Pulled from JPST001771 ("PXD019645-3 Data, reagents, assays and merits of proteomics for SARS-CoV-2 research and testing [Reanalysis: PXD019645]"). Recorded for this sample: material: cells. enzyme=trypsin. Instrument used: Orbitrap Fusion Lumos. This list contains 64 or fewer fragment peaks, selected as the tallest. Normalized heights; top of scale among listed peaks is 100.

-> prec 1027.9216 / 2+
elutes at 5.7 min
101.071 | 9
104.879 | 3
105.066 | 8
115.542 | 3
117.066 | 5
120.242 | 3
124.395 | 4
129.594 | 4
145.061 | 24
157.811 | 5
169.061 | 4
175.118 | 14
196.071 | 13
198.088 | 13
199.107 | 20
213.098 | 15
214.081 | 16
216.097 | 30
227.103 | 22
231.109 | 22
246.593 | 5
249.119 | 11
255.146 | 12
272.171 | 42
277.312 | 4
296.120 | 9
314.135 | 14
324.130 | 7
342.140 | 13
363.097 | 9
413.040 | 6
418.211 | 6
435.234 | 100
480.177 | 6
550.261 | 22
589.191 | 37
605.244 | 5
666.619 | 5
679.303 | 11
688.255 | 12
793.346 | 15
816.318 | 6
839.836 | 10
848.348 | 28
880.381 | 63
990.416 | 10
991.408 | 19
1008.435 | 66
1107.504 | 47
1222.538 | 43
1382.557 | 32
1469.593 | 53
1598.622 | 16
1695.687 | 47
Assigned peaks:
175.12 → y1
272.17 → y2
435.23 → y3
550.26 → y4
679.30 → y5
793.35 → y6
880.38 → y7
1008.44 → y8
1107.50 → y9
1222.54 → y10
1382.56 → y11
1469.59 → y12
1598.62 → y13
1695.69 → y14
848.35 → y14^2+
145.06 → b2
255.15 → y2-NH3
418.21 → y3-NH3
990.42 → y8-H2O
991.41 → y8-NH3
839.84 → y14-NH3^2+
214.08 → b3-H2O
342.14 → b4-H2O
117.07 → a2
198.09 → internal SQ-H2O
199.11 → internal PE-CO
216.10 → internal SQ
227.10 → internal PE
314.14 → internal PES
363.10 → internal SC[+57.0215]D
589.19 → internal PESC[+57.0215]D
688.26 → internal PESC[+57.0215]DV
101.07 → Q immonium
Hits:
1. GSSQPESC[+57.0215]DVQSNEDYPR (99%)
Chemical formula: C81H123N25O36S; Calculated monoisotopic mass: 2053.8283 Da; Cleavages seen: 15 of 17; Order not fixed by the main ion series: G1-S2, S3-Q4